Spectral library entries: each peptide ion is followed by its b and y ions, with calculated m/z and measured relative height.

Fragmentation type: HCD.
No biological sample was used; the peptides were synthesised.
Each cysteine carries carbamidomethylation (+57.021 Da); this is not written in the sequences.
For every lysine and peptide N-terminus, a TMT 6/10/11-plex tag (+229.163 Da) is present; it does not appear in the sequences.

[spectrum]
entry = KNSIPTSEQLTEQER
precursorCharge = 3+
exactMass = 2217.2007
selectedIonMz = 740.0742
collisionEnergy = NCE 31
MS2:
175.119=0.10 "y1"
294.218=0.02 "b1++"
304.162=0.02 "y2"
351.239=0.04 "b2++"
394.755=0.44 "b3++"
432.220=0.08 "y3"
451.297=1.00 "b4++"
499.824=0.03 "b5++"
550.347=0.11 "b6++"
561.263=0.04 "y4"
587.428=0.02 "b1"
593.863=0.06 "b7++"
658.385=0.13 "b8++"
659.318=0.23 "y11++"
662.310=0.12 "y5"
722.414=0.19 "b9++"
775.394=0.10 "y6"
778.956=0.11 "b10++"
788.503=0.07 "b3"
829.480=0.05 "b11++"
894.001=0.06 "b12++"
901.587=0.23 "b4"
903.453=0.10 "y7"
958.030=0.02 "b13++"
1022.552=0.06 "b14++"
1099.688=0.01 "b6"
1119.528=0.13 "y9"
1220.575=0.08 "y10"
1315.762=0.01 "b8"
1317.628=0.76 "y11"
1430.712=0.02 "y12"
1517.744=0.01 "y13"
1631.787=0.01 "y14"

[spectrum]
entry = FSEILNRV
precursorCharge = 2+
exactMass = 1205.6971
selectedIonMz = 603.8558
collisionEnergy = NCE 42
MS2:
118.086=0.02 "y1"
274.187=0.06 "y2"
377.239=0.23 "b1"
388.230=0.06 "y3"
464.271=0.13 "b2"
501.314=0.06 "y4"
545.316=0.11 "b7++"
593.313=1.00 "b3"
614.398=0.16 "y5"
706.397=0.62 "b4"
743.441=0.03 "y6"
819.481=0.19 "b5"
830.473=0.13 "y7"
933.524=0.11 "b6"

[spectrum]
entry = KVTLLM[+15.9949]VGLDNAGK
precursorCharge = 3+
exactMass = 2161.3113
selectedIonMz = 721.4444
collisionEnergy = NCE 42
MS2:
294.218=0.09 "b1++"
343.752=0.16 "b2++"
376.276=0.26 "y1"
394.276=0.86 "b3++"
433.297=0.56 "y2"
450.818=0.96 "b4++"
504.334=0.26 "y3"
507.360=1.00 "b5++"
580.878=0.25 "b6++"
587.428=0.15 "b1"
618.377=0.29 "y4"
630.412=0.04 "b7++"
658.922=0.03 "b8++"
686.497=0.07 "b2"
733.404=0.18 "y5"
787.544=0.10 "b3"
846.488=0.05 "y6"
900.628=0.11 "b4"
903.510=0.14 "y7"
1002.578=0.04 "y8"
1013.712=0.08 "b5"
1160.748=0.01 "b6"

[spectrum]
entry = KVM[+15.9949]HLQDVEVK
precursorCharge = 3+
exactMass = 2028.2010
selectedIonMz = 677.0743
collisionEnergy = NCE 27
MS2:
376.276=0.45 "y1"
475.344=0.35 "y2"
485.799=0.40 "b4++"
542.341=0.70 "b5++"
598.845=0.15 "y8++"
604.387=0.40 "y3"
606.370=0.40 "b6++"
663.884=1.00 "b7++"
703.455=0.55 "y4"
713.418=0.35 "b8++"
777.939=0.30 "b9++"
818.482=0.30 "y5"
827.474=0.20 "b10++"
946.541=0.35 "y6"
1059.625=0.10 "y7"

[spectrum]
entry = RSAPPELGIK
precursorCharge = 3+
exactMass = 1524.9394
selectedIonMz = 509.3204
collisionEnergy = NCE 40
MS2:
193.639=0.11 "b1++"
237.155=0.16 "b2++"
272.674=0.16 "b3++"
321.200=0.73 "b4++"
369.727=0.41 "b5++"
376.276=0.86 "y1"
386.271=0.09 "b1"
434.248=0.76 "b6++"
443.284=0.03 "y6++"
473.303=0.07 "b2"
489.360=0.25 "y2"
490.790=0.13 "b7++"
491.810=0.09 "y7++"
519.301=0.21 "b8++"
544.340=0.17 "b3"
546.381=1.00 "y3"
575.843=0.03 "b9++"
641.393=0.02 "b4"
659.465=0.42 "y4"
738.446=0.02 "b5"
788.508=0.15 "y5"
867.489=0.38 "b6"
885.561=0.18 "y6"
980.573=0.03 "b7"
982.613=0.05 "y7"
1037.594=0.14 "b8"
1053.651=0.01 "y8"
1140.683=0.01 "y9"
1150.678=0.02 "b9"

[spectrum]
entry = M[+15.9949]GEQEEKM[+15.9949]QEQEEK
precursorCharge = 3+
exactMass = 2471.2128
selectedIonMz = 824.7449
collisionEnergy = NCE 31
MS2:
376.276=0.43 "y1"
377.206=0.29 "b1"
505.318=0.43 "y2"
563.270=0.29 "b3"
634.361=0.29 "y3"
653.839=0.29 "b7++"
727.357=0.29 "b8++"
762.419=1.00 "y4"
791.386=0.29 "b9++"
826.932=0.43 "y9++"
855.908=0.43 "b10++"
891.462=0.43 "y5"
919.937=0.14 "b11++"
949.413=0.29 "b6"
955.482=0.29 "y11++"
984.458=0.29 "b12++"
1019.521=0.14 "y6"
1048.515=0.57 "y13++"

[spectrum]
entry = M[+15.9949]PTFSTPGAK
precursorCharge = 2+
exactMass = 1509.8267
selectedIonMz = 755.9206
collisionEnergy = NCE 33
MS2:
376.276=0.30 "y1"
377.206=0.73 "b1"
447.313=0.06 "y2"
504.334=0.03 "y3"
567.821=0.09 "y9++"
575.306=0.03 "b3"
601.387=1.00 "y4"
702.435=0.28 "y5"
722.374=0.04 "b4"
789.467=0.23 "y6"
809.406=0.04 "b5"
910.454=0.09 "b6"
936.535=0.12 "y7"
1037.583=0.05 "y8"
1134.636=0.55 "y9"

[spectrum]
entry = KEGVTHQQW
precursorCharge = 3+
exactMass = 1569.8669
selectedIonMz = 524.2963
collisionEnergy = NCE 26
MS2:
205.097=0.09 "y1"
333.156=0.13 "y2"
358.739=0.04 "b2++"
436.784=0.03 "b4++"
461.214=0.06 "y3"
487.308=0.15 "b5++"
555.837=1.00 "b6++"
619.867=0.97 "b7++"
683.896=0.16 "b8++"
973.608=0.04 "b5"

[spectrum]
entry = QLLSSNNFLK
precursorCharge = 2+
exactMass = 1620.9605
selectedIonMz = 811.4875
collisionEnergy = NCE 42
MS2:
376.276=1.00 "y1"
489.360=0.36 "y2"
636.428=0.17 "y3"
671.429=0.47 "b4"
750.471=0.14 "y4"
758.461=0.21 "b5"
864.514=0.08 "y5"
872.504=0.18 "b6"
951.546=0.21 "y6"
986.547=0.24 "b7"
1133.615=0.07 "b8"
1246.699=0.05 "b9"

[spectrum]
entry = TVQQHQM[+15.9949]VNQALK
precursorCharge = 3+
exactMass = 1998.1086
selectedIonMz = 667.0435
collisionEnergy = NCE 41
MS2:
331.218=0.16 "b1"
376.276=0.61 "y1"
412.235=0.43 "b5++"
430.286=0.31 "b2"
476.264=0.75 "b6++"
489.360=0.51 "y2"
549.782=0.19 "b7++"
558.345=0.69 "b3"
560.397=0.40 "y3"
599.316=0.02 "b8++"
656.337=0.03 "b9++"
686.403=1.00 "b4"
688.456=0.17 "y4"
802.498=0.28 "y5"
823.462=0.26 "b5"
901.567=0.15 "y6"
951.521=0.08 "b6"

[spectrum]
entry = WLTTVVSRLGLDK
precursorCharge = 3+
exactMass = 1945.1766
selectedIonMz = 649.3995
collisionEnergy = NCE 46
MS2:
376.276=1.00 "y1"
416.250=0.60 "b1"
491.303=0.26 "y2"
509.316=0.08 "y7++"
529.334=0.40 "b2"
558.851=0.06 "y8++"
604.387=0.12 "y3"
630.381=0.23 "b3"
661.408=0.44 "y4"
731.429=0.48 "b4"
774.492=0.26 "y5"
785.961=0.11 "b12++"
830.497=0.23 "b5"
929.566=0.07 "b6"